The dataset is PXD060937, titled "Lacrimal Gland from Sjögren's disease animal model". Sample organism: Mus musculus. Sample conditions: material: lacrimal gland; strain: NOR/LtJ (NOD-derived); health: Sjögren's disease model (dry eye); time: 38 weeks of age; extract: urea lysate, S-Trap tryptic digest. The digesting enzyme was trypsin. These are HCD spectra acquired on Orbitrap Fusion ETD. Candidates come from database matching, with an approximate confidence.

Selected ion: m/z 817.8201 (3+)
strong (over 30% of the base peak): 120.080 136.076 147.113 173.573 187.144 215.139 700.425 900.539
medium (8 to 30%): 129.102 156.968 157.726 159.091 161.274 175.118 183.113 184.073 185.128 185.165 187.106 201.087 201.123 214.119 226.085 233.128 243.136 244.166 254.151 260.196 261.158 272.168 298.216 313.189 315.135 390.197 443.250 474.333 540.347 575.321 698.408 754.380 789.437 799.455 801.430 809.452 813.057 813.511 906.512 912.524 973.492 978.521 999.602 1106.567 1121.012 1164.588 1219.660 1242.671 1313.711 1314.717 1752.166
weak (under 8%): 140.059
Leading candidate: TLLDVVSALLLAENVSLPETLIK
Confidence: 90%
Molecular formula: C112H195N25O35; Theoretical neutral mass: 2450.4247 Da; Mass error: +5.6 ppm; Explained intensity: 34%; Backbone bonds with an ion: 11 of 22; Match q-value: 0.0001; Protein match: Small subunit processome component 20 homolog (Utp20, Q5XG71); Residues: 364-386; Organism: Mus musculus; Neutral mass: 2450.438 Da
What each peak is: 700.425 [y6], 900.539 [y8], 187.144 [y3++], 215.139 [b2], 147.113 [y1], 443.250 [b4], 129.102 [y1-H2O], 813.511 [y7], 474.333 [y4], 999.602 [y9], 260.196 [y2], 799.455 [b8]